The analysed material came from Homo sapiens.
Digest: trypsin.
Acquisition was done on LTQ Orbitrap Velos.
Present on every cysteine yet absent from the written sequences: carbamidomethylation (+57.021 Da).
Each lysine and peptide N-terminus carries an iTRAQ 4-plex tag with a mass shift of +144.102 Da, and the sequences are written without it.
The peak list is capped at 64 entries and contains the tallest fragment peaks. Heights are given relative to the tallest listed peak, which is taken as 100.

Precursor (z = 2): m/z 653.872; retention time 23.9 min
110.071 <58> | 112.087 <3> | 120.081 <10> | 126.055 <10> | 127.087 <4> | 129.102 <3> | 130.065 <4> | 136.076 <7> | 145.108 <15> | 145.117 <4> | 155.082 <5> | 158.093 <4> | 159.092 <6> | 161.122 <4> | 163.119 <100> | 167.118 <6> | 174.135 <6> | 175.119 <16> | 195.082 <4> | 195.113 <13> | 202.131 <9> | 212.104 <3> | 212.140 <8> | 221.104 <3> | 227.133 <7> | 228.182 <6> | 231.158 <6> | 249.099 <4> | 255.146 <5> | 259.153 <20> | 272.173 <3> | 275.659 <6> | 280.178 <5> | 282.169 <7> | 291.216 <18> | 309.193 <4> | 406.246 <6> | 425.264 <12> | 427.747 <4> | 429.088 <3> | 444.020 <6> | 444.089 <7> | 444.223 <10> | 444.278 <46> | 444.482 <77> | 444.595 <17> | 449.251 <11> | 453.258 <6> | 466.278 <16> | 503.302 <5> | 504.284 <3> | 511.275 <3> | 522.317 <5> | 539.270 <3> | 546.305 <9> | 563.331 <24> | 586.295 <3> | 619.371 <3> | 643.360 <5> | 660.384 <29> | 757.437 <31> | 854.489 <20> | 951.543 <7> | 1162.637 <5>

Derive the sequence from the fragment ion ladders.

The precursor ion at m/z 653.872 carries charge 2+, so its neutral mass is 1305.729 Da.

y series from the C-terminal end, starting value H2O + H+ (19.018):
y1 175.119: +156.101 = R
y2 272.173: +97.054 = P
y4 466.278: +194.105 = tentatively P + P
y5 563.331: +97.053 = P
y6 660.384: +97.053 = P
y7 757.437: +97.053 = P
y8 854.489: +97.052 = P
y9 951.543: +97.054 = P
The gap from the last y ion to the whole peptide (MH+) is 355.19, which corresponds to maybe N + P, after taking off the terminal +144.10; order not shown

b ions in order from the N-terminus, measured from a proton (1.007):
b1 202.131: +201.124 = G with the terminal +144.10
b2 259.153: +57.022 = G
b4 453.258: +194.105 = tentatively P + P

From b 259.153, y 951.543 and the neutral mass: 97.05 = P

Putting the steps together: GGPPPPPP<194.105>PR. This is not a full sequence.

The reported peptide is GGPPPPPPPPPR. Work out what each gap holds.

- PP: calculated 194.106, observed 194.105
Peptide mass: 1305.732 Da (calculated).

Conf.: very high
Peaks accounted for: 757.437 y7, 660.384 y6, 563.331 y5, 854.489 y8, 259.153 b2, 466.278 y4, 175.119 y1, 425.264 a4, 449.251 y4-17, 546.305 y5-17, 202.131 b1, 951.543 y9, 231.158 a2, 174.135 a1, 453.258 b4, 255.146 y2-17, 643.360 y6-17, 427.747 y8^2+, 158.093 y1-17, 272.173 y2, 112.087 imm. R-17